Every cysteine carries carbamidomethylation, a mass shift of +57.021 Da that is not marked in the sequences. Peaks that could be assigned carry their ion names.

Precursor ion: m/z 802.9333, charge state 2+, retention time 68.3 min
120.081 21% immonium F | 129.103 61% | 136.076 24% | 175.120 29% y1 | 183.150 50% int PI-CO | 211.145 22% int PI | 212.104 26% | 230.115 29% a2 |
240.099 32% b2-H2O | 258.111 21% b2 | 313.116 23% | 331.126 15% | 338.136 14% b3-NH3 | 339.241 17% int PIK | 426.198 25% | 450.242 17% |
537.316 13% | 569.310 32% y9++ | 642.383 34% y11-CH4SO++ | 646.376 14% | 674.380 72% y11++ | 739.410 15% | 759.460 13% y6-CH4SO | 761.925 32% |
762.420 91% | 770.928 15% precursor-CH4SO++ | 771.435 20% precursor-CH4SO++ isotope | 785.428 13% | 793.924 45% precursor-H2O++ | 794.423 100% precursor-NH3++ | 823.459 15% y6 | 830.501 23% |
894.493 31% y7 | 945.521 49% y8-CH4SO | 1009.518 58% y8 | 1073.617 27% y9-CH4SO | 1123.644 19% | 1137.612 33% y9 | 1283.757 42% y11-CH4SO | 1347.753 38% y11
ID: QEPIKDALM[Oxidation]LFQR (confidence 0.99)
Modifications: oxidation on M9
Precursor mass error: +8.0 ppm
Share of listed intensity explained: 68%
Bond coverage: 6 of 12
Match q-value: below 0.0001
Source protein: Caspase-8 (CASP8, Q14790)
Position in protein: 35-47
Precursor neutral mass: 1603.852 Da

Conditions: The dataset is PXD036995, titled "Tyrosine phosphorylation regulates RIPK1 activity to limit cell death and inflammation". Material from Homo sapiens was analysed. The sample: strain: HEK293T; material: cells; genotype: overexpression of Flag-tagged human RIPK1; treatment: anti-Flag pull-down of Flag-RIPK1; extract: anti-Flag immunoprecipitate, in-gel tryptic digest. Protease: trypsin. The fragmentation method was HCD, and the measurements were made on Orbitrap Fusion.